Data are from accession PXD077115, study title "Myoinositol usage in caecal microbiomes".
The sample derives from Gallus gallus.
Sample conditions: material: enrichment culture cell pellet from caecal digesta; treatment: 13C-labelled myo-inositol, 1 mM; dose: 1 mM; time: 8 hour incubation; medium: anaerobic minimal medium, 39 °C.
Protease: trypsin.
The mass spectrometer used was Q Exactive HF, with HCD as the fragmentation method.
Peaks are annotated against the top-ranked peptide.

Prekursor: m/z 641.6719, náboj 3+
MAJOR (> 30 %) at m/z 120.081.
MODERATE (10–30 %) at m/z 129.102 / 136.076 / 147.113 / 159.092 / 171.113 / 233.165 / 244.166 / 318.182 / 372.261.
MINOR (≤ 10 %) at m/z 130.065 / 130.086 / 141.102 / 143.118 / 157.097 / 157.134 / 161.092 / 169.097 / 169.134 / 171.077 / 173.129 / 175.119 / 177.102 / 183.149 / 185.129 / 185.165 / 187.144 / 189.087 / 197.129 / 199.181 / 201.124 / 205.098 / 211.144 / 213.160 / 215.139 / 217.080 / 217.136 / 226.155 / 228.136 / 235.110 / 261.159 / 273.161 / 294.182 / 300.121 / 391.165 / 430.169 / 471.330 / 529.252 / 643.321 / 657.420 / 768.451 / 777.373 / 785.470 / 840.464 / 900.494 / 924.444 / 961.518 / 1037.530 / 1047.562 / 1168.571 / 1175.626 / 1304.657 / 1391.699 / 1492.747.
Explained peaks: Imm-F (120.081); y1-H2O+ (129.102); y1-NH3+ (130.086); a2+ (143.118); y1+ (147.113); Imm-W (159.092); internal TS-CO (161.092); internal TS-H2O (171.077); b2+ (171.113); internal GF-CO (177.102); internal LT-CO (187.144); internal TS (189.087); internal LT-H2O (197.129); internal GF (205.098); internal LT (215.139); y2-H2O+ (226.155); internal FL-CO (233.165); y2+ (244.166); internal FL (261.159); b3+ (318.182); y3+ (372.261); internal QFD (391.165); y4+ (471.330); y6+ (785.470); y7+ (900.494); y8+ (1047.562); y9+ (1175.626); y10+ (1304.657); y11+ (1391.699); y12+ (1492.747)
First choice: LGFLTSEQFDQWVKPK [high, 99%]
Mods: none; Mass error: +0.0 ppm; Matched intensity: 70%; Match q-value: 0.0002; From protein: Fumarate hydratase, mitochondrial (FH, A0A8V0Y9B0); Position in protein: 487-502; Measured neutral mass: 1921.994 Da; Residues whose order the peaks leave open: L1-G2, Q11-W12